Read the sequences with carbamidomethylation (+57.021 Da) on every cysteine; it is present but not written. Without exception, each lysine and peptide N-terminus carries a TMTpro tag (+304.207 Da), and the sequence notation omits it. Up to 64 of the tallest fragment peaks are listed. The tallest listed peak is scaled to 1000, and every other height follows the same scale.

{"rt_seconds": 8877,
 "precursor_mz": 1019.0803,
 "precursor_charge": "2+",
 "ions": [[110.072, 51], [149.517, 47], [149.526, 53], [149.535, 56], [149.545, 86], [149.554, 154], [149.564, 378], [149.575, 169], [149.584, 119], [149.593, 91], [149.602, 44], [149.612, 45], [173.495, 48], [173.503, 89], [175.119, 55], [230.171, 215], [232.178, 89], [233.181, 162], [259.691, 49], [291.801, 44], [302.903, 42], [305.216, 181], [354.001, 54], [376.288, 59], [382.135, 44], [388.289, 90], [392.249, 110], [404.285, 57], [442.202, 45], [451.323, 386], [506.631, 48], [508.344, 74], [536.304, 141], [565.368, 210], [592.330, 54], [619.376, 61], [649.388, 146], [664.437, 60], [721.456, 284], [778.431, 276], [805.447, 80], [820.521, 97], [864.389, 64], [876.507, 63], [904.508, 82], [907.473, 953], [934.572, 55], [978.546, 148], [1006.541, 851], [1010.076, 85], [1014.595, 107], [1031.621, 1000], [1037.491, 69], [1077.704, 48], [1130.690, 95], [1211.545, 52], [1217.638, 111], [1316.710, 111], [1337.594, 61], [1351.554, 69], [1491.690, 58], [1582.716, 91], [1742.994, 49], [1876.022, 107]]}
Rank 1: SGSLEEVPNVGVNK
Estimated confidence: very strong
Modified residues: only the fixed ones
Elemental formula: C76[13C]14H151N19[15N]4O29
Calculated mass: 2036.1399 Da
Matched intensity: 60%
Bonds covered: 12 of 13
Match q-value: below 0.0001
Source protein: Biliverdin reductase A (Blvra, Q9CY64)
Species: Mus musculus
Residues whose order the peaks leave open: G2-S3
Labelled peaks: intact tag 305.216, b_1 392.249, y_1 451.323, b_3 536.304, y_2 565.368, b_4 649.388, y_3 664.437, y_4 721.456, b_5 778.431, y_5 820.521, b_6 907.473, y_6 934.572, a_7 978.546, b_7 1006.541, prec-H2O^2 1010.076, y_7-NH3 1014.595, y_7 1031.621, y_8 1130.690, b_9 1217.638, b_10 1316.710

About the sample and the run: Sample species: Mus musculus. The digest was prepared with trypsin. Which instrument and fragmentation? Orbitrap Fusion and HCD.